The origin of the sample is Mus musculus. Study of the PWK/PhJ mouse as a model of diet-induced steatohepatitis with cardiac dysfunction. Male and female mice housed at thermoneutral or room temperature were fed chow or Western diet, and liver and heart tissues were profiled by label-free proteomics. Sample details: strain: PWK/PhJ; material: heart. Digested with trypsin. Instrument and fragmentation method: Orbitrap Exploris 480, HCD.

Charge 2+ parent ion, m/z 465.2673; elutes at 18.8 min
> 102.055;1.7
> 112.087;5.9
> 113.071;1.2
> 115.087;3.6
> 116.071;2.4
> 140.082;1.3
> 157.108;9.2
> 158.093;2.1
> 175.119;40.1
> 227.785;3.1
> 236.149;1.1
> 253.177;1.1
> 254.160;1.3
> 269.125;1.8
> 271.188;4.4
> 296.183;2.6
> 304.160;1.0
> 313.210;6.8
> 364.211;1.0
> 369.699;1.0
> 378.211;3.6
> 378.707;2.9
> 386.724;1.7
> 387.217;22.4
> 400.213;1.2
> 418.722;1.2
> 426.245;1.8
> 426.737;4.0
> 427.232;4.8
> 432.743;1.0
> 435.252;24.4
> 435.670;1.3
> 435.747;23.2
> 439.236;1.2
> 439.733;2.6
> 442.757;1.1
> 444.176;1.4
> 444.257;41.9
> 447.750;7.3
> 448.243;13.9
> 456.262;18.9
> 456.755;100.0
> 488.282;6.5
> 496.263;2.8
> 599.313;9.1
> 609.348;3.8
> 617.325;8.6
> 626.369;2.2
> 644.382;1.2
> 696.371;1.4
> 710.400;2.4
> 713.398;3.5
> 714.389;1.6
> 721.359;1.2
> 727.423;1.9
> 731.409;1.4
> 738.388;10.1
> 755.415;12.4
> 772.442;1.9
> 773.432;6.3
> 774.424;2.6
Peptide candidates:
1. RREALER (high)
Modified residues: none | Chemical formula: C37H68N16O12 | Mass error: -0.2 ppm | Cleavages seen: 5 of 6 | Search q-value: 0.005 | Residues the ladder does not order: A4-L5
Peak assignments:
102.06: imm. E
112.09: imm. R-17
157.11: y1-18
158.09: y1-17
175.12: y1
296.18: b2-17
304.16: y2
313.21: b2
369.70: b6-17^2+
378.21: b6^2+
378.71: y6-17^2+
387.22: y6^2+
456.26: p-18^2+
456.76: p-17^2+
488.28: y4
496.26: b4-17
599.31: y5-18
609.35: b5-17
617.33: y5
626.37: b5
727.42: a6
738.39: b6-17
755.42: b6
773.43: y6